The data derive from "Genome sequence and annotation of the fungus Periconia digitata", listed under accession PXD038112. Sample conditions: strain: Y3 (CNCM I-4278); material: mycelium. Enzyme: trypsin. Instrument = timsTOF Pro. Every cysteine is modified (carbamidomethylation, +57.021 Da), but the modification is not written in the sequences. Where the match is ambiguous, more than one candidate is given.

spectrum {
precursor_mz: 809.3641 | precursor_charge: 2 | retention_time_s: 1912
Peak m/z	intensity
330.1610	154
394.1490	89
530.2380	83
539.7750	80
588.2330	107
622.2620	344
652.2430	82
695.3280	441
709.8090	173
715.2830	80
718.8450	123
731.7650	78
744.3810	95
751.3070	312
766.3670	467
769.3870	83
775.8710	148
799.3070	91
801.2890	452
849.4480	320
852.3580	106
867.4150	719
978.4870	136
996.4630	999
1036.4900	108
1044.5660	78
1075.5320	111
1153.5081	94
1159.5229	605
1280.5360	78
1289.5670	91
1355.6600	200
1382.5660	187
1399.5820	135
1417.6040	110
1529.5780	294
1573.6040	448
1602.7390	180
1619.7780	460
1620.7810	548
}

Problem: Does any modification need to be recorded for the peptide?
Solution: No modification to report.

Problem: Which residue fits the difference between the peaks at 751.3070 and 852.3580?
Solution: The match is threonine (T): gap 101.0510, residue mass 101.0477.

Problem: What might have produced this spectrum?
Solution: SLEEYETALEDYR - firm

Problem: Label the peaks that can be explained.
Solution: 695.3280: y5+ | 766.3670: y6+ | 867.4150: y7+ | 996.4630: y8+ | 1159.5229: y9+ | 1417.6040: y11+ | 330.1610: b3+ | 622.2620: b5+ | 751.3070: b6+ | 852.3580: b7+ | 1036.4900: b9+ | 1280.5360: b11+ | 1399.5820: y11-H2O+

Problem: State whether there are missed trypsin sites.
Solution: The peptide contains none.

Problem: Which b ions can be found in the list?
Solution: b3, b5, b6, b7, b9 and b11.

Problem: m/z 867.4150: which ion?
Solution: m/z 867.4150, ion y7+, the last 7 residues (TALEDYR), charge 1+.

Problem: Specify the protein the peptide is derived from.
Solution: PCI domain-containing protein (PDIGIT_LOCUS8487, A0A9W4XS00), residues 298 to 310.